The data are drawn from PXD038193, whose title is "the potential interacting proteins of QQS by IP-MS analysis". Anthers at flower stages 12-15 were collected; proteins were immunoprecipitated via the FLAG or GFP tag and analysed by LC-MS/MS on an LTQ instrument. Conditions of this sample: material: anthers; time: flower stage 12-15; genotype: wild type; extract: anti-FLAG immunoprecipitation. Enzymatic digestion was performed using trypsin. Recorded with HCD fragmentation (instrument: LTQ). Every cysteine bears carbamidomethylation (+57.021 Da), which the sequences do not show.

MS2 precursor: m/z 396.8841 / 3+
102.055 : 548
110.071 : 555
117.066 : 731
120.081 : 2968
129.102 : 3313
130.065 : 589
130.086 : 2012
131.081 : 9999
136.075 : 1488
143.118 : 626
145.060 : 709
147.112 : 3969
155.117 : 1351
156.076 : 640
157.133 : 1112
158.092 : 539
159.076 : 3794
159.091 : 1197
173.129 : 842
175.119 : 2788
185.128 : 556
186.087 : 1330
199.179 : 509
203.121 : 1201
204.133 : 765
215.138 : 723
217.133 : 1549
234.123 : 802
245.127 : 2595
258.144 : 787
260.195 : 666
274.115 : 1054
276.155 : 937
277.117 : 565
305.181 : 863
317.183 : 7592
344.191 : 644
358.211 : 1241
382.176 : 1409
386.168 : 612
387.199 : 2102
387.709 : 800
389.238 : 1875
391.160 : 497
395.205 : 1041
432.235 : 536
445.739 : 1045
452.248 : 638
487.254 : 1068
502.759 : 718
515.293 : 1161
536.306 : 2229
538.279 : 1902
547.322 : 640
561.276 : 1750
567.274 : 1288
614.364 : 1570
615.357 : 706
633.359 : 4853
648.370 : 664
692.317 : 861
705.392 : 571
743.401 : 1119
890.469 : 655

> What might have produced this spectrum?
IANFEVKPDR (99%)

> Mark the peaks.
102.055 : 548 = E immonium
110.071 : 555 = none
117.066 : 731 = none
120.081 : 2968 = F immonium
129.102 : 3313 = none
130.065 : 589 = none
130.086 : 2012 = none
131.081 : 9999 = none
136.075 : 1488 = none
143.118 : 626 = none
145.060 : 709 = none
147.112 : 3969 = none
155.117 : 1351 = none
156.076 : 640 = none
157.133 : 1112 = a2
158.092 : 539 = y1-NH3
159.076 : 3794 = none
159.091 : 1197 = none
173.129 : 842 = none
175.119 : 2788 = y1
185.128 : 556 = b2
186.087 : 1330 = none
199.179 : 509 = none
203.121 : 1201 = none
204.133 : 765 = none
215.138 : 723 = none
217.133 : 1549 = none
234.123 : 802 = none
245.127 : 2595 = none
258.144 : 787 = none
260.195 : 666 = none
274.115 : 1054 = none
276.155 : 937 = none
277.117 : 565 = none
305.181 : 863 = none
317.183 : 7592 = none
344.191 : 644 = none
358.211 : 1241 = none
382.176 : 1409 = none
386.168 : 612 = none
387.199 : 2102 = y3
387.709 : 800 = none
389.238 : 1875 = none
391.160 : 497 = none
395.205 : 1041 = none
432.235 : 536 = none
445.739 : 1045 = y7²⁺
452.248 : 638 = none
487.254 : 1068 = none
502.759 : 718 = y8²⁺
515.293 : 1161 = y4
536.306 : 2229 = none
538.279 : 1902 = y9²⁺
547.322 : 640 = none
561.276 : 1750 = none
567.274 : 1288 = none
614.364 : 1570 = y5
615.357 : 706 = none
633.359 : 4853 = none
648.370 : 664 = none
692.317 : 861 = none
705.392 : 571 = none
743.401 : 1119 = y6
890.469 : 655 = y7

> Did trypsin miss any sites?
There are none.